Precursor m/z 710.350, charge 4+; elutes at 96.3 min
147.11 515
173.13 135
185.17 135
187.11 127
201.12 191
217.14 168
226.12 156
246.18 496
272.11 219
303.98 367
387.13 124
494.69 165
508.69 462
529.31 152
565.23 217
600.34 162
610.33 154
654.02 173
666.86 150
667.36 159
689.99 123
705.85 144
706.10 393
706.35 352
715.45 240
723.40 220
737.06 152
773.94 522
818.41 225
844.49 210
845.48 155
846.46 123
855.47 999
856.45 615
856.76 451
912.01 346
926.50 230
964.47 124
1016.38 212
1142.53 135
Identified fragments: 147.11 y1 +K | 246.18 y2 +V | 964.47 y8 | 610.33 y10++ +VR | 666.86 y11++ +I | 723.40 y12++ +L | 773.94 y13++ +T | 855.47 y14++ +Y | 912.01 y15++ +L | 654.02 y16+++ +H | 272.11 b2 +C[Pyro-carbamidomethyl]K | 387.13 b3 +D | 1016.38 b8 | 508.69 b8++ | 565.23 b9++ +L | 846.46 y14-H2O++ | 1142.53 b19-NH3++ | 705.85 prec-H2O++++ | 706.10 prec-NH3++++ | 667.36 y11++ isotope | 706.35 prec-NH3++++ isotope
Top hit: C[Pyro-carbamidomethyl]KDDEFTHLYTLIVRPNNTYEVK 75%
Neutral mass: 2837.371 Da

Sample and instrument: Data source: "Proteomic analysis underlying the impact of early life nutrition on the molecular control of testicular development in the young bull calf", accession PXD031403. Sample origin: Bos taurus. Holstein bull calves were fed a high or moderate plane of nutrition for the first 12 weeks of life. Testes parenchyma proteomes were compared to see how early life nutrition affects testicular development. Conditions of this sample: material: testes parenchyma. Proteolysis: trypsin. Recorded with HCD fragmentation (instrument: Q Exactive).